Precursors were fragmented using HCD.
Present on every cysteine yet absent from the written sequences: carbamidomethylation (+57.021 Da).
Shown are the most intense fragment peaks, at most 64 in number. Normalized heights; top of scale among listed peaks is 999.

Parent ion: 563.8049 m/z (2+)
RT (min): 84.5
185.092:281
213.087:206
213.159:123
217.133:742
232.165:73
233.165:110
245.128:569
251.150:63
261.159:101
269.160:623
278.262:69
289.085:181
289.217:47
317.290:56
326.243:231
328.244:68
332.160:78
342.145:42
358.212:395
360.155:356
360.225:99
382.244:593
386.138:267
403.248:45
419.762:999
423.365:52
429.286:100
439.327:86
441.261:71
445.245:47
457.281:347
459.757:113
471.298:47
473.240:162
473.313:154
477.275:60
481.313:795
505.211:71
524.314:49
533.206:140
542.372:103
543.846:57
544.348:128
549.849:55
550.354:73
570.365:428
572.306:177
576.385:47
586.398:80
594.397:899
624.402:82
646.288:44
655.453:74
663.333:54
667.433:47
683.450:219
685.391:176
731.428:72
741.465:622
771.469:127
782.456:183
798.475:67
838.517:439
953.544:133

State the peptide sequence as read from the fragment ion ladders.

Since the precursor at m/z 563.8049 has charge 2+, its neutral mass is 1125.595 Da.

y fragments, read from the C-terminus, starting with one water and one proton (19.018):
y2 269.160: +250.142 = a gap (could be H + L/I, in either order)
y3 382.244: +113.084 = L/I
y4 481.313: +99.069 = V
y5 594.397: +113.084 = L/I
y6 741.465: +147.068 = F
y7 838.517: +97.052 = P
y8 953.544: +115.027 = D
Difference between MH+ and the last y ion: 173.06 = M with the terminal +42.01

b series (read from the N-terminus; start 1.007, a proton):
b2 289.085: +288.078 = a gap (could be C(+57.02) + Q, in either order)
b3 386.138: +97.053 = P
b4 533.206: +147.068 = F
b5 646.288: +113.082 = L/I

That gives [Acetyl]-MDPFLVL{250.142}; these steps do not settle the rest. I and L are not distinguished.

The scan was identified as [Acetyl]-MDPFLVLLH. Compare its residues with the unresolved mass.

250.142 = LH (calculated 250.143)
Calculated mass 1125.589 Da; observed 1125.595 Da.

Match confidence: good, 90%
Explained peaks: y7++ at 419.762, y5 at 594.397, y4 at 481.313, internal PF-CO at 217.133, y2 at 269.160, y6 at 741.465, y3 at 382.244, internal PF at 245.128, y7 at 838.517, internal PFLVL at 570.365, internal PFL at 358.212, internal DPF at 360.155, internal PFLV at 457.281, internal DP-CO at 185.092, b3 at 386.138, internal LVL at 326.243, internal PFLVLL at 683.450, internal DP at 213.087, b2 at 289.085, internal DPFL at 473.240, internal FLVL at 473.313, b4 at 533.206, y8 at 953.544, internal LV at 213.159, internal FL-CO at 233.165, internal FL at 261.159, internal FLV at 360.225, internal LVLL at 439.327, a4 at 505.211, y2-H2O at 251.150, y8++ at 477.275, b5 at 646.288